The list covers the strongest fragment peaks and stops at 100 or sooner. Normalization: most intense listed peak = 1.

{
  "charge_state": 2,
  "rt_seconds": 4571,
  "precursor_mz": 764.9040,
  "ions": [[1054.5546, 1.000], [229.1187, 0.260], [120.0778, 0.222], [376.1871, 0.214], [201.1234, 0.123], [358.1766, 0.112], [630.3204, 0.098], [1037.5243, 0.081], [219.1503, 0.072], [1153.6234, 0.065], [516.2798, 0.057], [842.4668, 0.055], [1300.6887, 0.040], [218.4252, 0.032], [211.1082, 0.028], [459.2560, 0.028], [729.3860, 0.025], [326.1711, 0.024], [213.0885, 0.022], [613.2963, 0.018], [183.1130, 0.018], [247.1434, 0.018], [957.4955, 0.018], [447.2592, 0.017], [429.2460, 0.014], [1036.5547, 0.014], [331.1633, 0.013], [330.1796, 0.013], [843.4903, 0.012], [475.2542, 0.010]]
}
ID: EVFVPDLVNGPTNK (99%)
Modifications: none
Chemical formula: C69H109N17O22
Calculated mass: 1527.7933 Da
Precursor error: +0.1 ppm
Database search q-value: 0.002
Protein's organism: Homo sapiens
Residues whose order the peaks leave open: E1-V2, P11-K14
Assigned peaks:
201.12	a2
211.11	b2-H2O
213.09	internal PD
219.15	internal VF-CO
229.12	b2
247.14	internal VF
326.17	internal PDL
358.18	b3-H2O
376.19	b3
447.26	a4
459.26	y4
475.25	b4
516.28	y5
613.30	y6-NH3
630.32	y6
729.39	y7
842.47	y8
957.50	y9
1036.55	y10-H2O
1037.52	y10-NH3
1054.55	y10
1153.62	y11
1300.69	y12

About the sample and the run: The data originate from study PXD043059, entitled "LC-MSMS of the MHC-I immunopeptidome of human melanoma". Sample source (organism): Homo sapiens. These peptides were analyzed without prior protease digestion. Which instrument? orbitrap.